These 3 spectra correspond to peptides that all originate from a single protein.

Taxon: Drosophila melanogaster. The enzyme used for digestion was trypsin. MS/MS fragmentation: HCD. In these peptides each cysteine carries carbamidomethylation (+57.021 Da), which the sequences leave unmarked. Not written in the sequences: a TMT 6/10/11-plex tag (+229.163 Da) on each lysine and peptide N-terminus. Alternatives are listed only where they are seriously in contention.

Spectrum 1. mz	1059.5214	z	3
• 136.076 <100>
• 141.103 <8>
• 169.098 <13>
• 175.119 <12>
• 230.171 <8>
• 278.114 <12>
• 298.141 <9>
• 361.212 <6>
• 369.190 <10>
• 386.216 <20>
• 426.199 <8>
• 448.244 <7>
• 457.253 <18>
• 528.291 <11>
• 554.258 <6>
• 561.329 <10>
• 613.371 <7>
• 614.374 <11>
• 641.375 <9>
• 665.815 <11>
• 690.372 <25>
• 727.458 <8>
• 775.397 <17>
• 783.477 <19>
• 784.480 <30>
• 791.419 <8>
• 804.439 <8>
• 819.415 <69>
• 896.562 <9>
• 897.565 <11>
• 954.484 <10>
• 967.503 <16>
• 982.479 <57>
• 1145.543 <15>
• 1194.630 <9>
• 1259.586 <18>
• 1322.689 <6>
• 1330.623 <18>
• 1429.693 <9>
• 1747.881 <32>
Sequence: MSLEEYYNAVPAEQQNIYYLAAPNR
ID confidence: very strong, 99%
Close rivals: nothing close
Annotation: 136.076 = imm Y, 141.103 = internal PA-28, 169.098 = internal PA, 175.119 = y1, 230.171 = tag ion, 278.114 = internal YN, 298.141 = internal PAE, 361.212 = b1, 369.190 = y3-17, 386.216 = y3, 426.199 = internal PAEQ, 448.244 = b2, 457.253 = y4, 528.291 = y5, 554.258 = internal PAEQQ, 561.329 = b3, 641.375 = y6, 690.372 = b4, 791.419 = a5, 804.439 = y7, 819.415 = b5, 954.484 = a6, 967.503 = y8, 982.479 = b6, 1145.543 = b7, 1194.630 = y10, 1259.586 = b8, 1322.689 = y11, 1330.623 = b9, 1429.693 = b10, 1747.881 = y15

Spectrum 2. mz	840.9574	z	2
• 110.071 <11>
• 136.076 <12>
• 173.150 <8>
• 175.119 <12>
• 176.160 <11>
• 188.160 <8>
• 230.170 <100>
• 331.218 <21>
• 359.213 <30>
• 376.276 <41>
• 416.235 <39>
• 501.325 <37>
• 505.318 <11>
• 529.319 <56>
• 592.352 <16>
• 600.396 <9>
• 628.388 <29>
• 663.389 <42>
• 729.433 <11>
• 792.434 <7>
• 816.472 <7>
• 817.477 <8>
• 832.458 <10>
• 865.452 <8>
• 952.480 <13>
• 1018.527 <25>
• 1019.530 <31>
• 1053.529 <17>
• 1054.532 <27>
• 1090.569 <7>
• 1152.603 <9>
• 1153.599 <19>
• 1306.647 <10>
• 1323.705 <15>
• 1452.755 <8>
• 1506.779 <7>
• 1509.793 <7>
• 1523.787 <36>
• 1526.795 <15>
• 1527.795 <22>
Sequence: EGIVTSSDASEK
ID confidence: very strong, 99%
Close rivals: nothing close
Annotation: 230.170 = tag ion, 331.218 = a1, 359.213 = b1, 376.276 = y1, 416.235 = b2, 501.325 = a3, 505.318 = y2, 529.319 = b3, 592.352 = y3, 600.396 = a4, 628.388 = b4, 663.389 = y4, 729.433 = b5, 816.472 = b6, 865.452 = y6, 952.480 = y7, 1018.527 = b8, 1019.530 = b8 M+1, 1053.529 = y8, 1152.603 = y9

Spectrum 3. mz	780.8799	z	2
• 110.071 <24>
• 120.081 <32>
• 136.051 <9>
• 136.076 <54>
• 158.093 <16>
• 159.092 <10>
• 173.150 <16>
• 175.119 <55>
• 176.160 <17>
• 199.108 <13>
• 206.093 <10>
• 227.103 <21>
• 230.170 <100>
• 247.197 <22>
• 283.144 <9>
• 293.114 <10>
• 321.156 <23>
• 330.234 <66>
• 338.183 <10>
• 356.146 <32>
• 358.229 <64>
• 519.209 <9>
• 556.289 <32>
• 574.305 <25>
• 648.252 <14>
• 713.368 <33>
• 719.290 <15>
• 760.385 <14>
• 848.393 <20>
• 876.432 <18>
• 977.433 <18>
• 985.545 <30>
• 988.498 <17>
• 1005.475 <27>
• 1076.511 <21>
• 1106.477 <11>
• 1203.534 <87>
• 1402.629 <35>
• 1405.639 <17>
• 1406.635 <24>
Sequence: QPEEYEAFYR
ID confidence: very strong, 99%
Close rivals: nothing close
Annotation: 120.081 = imm F, 136.076 = imm Y, 158.093 = y1-17, 175.119 = y1, 199.108 = internal PE-28, 227.103 = internal PE, 230.170 = tag ion, 293.114 = internal EY, 321.156 = y2-17, 330.234 = a1, 338.183 = y2, 356.146 = internal PEE, 358.229 = b1, 519.209 = internal PEEY, 556.289 = y4, 648.252 = internal PEEYE, 713.368 = b4, 719.290 = internal PEEYEA, 848.393 = y6, 876.432 = b5, 977.433 = y7, 1005.475 = b6, 1076.511 = b7, 1106.477 = y8, 1203.534 = y9

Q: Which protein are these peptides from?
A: Heat shock protein 75 kDa, mitochondrial (Trap1, A1Z6L9).

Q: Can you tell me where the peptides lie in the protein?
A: QPEEYEAFYR (421-430), EGIVTSSDASEK (438-449), MSLEEYYNAVPAEQQNIYYLAAPNR (470-494).

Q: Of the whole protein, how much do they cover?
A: That is 47 of 691 residues, so 7%.